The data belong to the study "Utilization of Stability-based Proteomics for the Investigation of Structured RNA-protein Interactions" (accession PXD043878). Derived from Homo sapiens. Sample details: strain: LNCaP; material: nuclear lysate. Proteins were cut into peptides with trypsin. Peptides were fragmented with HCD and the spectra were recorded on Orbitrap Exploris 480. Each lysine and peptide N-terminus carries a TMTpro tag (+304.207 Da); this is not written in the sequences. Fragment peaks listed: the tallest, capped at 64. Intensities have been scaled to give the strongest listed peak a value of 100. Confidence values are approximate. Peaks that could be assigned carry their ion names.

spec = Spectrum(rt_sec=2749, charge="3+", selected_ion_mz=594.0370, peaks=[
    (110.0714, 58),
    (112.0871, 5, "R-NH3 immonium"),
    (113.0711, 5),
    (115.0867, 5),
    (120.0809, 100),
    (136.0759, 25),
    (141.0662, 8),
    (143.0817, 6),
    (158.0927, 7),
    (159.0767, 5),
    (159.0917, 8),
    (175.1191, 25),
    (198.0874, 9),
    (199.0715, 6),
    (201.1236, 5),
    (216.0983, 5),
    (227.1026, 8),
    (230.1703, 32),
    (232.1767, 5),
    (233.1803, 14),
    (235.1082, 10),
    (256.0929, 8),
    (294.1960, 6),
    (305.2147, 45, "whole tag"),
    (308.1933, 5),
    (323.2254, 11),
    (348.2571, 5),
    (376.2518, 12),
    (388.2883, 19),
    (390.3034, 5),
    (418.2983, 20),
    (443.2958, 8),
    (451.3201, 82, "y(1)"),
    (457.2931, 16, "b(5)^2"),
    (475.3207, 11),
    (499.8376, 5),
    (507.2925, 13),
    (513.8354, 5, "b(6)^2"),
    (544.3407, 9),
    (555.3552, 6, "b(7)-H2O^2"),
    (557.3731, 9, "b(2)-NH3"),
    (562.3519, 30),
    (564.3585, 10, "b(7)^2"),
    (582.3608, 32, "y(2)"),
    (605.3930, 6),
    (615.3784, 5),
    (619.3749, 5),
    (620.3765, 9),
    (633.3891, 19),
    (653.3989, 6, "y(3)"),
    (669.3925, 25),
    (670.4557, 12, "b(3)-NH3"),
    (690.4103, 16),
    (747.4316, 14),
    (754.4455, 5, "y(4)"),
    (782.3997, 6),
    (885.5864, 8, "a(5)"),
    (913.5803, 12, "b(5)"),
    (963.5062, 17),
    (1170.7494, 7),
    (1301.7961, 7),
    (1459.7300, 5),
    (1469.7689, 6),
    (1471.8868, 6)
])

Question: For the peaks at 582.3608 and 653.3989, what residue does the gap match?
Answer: gap=71.0381; residue=alanine (A); residue mass=71.0371

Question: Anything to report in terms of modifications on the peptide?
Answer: No, none.

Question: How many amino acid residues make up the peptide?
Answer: Peptide length = 10 residues.

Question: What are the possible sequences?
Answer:
1. RIIPEITAMK	strong, 95%